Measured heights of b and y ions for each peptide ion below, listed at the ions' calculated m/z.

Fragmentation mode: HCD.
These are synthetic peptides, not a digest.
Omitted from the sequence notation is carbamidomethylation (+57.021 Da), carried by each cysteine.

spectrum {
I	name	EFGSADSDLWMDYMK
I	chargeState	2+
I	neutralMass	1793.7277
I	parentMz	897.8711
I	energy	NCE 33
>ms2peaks
m/z 147.113 (I=0.764) (y1)
m/z 277.118 (I=0.256) (b2)
m/z 278.153 (I=0.584) (y2)
m/z 334.140 (I=0.086) (b3)
m/z 441.217 (I=0.747) (y3)
m/z 556.244 (I=0.794) (y4)
m/z 687.284 (I=1.000) (y5)
m/z 873.363 (I=0.922) (y6)
m/z 986.447 (I=0.435) (y7)
m/z 1101.474 (I=0.237) (y8)
m/z 1188.506 (I=0.494) (y9)
m/z 1303.533 (I=0.450) (y10)
m/z 1374.570 (I=0.277) (y11)
m/z 1461.603 (I=0.078) (y12)
m/z 1518.624 (I=0.310) (y13)
}

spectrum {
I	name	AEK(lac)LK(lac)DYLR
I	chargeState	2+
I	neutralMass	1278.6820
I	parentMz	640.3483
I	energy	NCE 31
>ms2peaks
m/z 175.119 (I=0.331) (y1)
m/z 201.087 (I=0.267) (b2)
m/z 288.203 (I=0.164) (y2)
m/z 383.708 (I=0.012) (y5^2)
m/z 401.203 (I=0.756) (b3)
m/z 440.250 (I=0.043) (y6^2)
m/z 451.266 (I=0.330) (y3)
m/z 540.308 (I=0.343) (y7^2)
m/z 566.293 (I=0.501) (y4)
m/z 604.830 (I=0.009) (y8^2)
m/z 714.403 (I=0.012) (b5)
m/z 766.409 (I=0.968) (y5)
m/z 829.430 (I=0.009) (b6)
m/z 879.493 (I=1.000) (y6)
m/z 1079.609 (I=0.487) (y7)
m/z 1105.578 (I=0.005) (b8)
m/z 1208.652 (I=0.005) (y8)
}

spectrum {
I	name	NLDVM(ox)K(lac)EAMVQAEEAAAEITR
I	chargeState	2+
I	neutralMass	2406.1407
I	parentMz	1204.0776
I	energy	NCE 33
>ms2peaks
m/z 175.119 (I=0.636) (y1)
m/z 228.134 (I=1.000) (b2)
m/z 276.167 (I=0.267) (y2)
m/z 343.161 (I=0.676) (b3)
m/z 389.251 (I=0.450) (y3)
m/z 442.230 (I=0.280) (b4)
m/z 518.293 (I=0.220) (y4)
m/z 589.265 (I=0.178) (b5)
m/z 589.330 (I=0.379) (y5)
m/z 660.367 (I=0.235) (y6)
m/z 731.405 (I=0.524) (y7)
m/z 860.447 (I=0.366) (y8)
m/z 989.490 (I=0.489) (y9)
m/z 1060.527 (I=0.704) (y10)
m/z 1188.585 (I=0.816) (y11)
m/z 1287.654 (I=0.813) (y12)
m/z 1418.665 (I=0.531) (b12)
m/z 1418.694 (I=0.531) (y13)
m/z 1489.732 (I=0.734) (y14)
m/z 1618.774 (I=0.336) (y15)
m/z 1818.890 (I=0.162) (y16)
}

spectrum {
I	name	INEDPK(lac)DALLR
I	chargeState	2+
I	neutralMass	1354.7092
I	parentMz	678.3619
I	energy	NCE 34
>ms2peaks
m/z 175.119 (I=0.148) (y1)
m/z 228.134 (I=0.188) (b2)
m/z 288.203 (I=0.046) (y2)
m/z 357.177 (I=0.043) (b3)
m/z 394.237 (I=0.004) (y6^2)
m/z 401.287 (I=0.035) (y3)
m/z 442.764 (I=0.311) (y7^2)
m/z 472.204 (I=0.028) (b4)
m/z 472.324 (I=0.155) (y4)
m/z 500.277 (I=0.019) (y8^2)
m/z 587.351 (I=0.116) (y5)
m/z 787.467 (I=0.071) (y6)
m/z 884.520 (I=1.000) (y7)
m/z 999.547 (I=0.221) (y8)
m/z 1128.589 (I=0.204) (y9)
m/z 1181.605 (I=0.006) (b10)
m/z 1242.632 (I=0.100) (y10)
}

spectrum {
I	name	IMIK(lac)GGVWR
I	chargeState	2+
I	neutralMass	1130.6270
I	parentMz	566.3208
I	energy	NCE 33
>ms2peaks
m/z 175.119 (I=0.267) (y1)
m/z 245.132 (I=0.440) (b2)
m/z 259.148 (I=0.034) (y4^2)
m/z 358.216 (I=0.031) (b3)
m/z 361.198 (I=0.058) (y2)
m/z 387.716 (I=0.073) (y6^2)
m/z 444.259 (I=0.145) (y7^2)
m/z 460.267 (I=0.023) (y3)
m/z 509.779 (I=0.039) (y8^2)
m/z 517.288 (I=0.074) (y4)
m/z 574.310 (I=0.930) (y5)
m/z 774.426 (I=0.992) (y6)
m/z 887.510 (I=1.000) (y7)
m/z 1018.550 (I=0.259) (y8)
}

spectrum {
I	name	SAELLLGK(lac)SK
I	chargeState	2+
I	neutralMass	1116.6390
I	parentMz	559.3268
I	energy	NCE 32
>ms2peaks
m/z 147.113 (I=0.258) (y1)
m/z 159.076 (I=0.917) (b2)
m/z 234.145 (I=0.241) (y2)
m/z 288.119 (I=0.931) (b3)
m/z 302.687 (I=0.022) (y5^2)
m/z 359.229 (I=0.044) (y6^2)
m/z 401.203 (I=0.405) (b4)
m/z 434.261 (I=0.128) (y3)
m/z 491.282 (I=0.900) (y4)
m/z 514.287 (I=0.153) (b5)
m/z 604.366 (I=1.000) (y5)
m/z 627.371 (I=0.022) (b6)
m/z 717.451 (I=0.732) (y6)
m/z 830.535 (I=0.488) (y7)
m/z 884.509 (I=0.002) (b8)
m/z 959.577 (I=0.239) (y8)
m/z 971.541 (I=0.004) (b9)
m/z 1030.614 (I=0.006) (y9)
}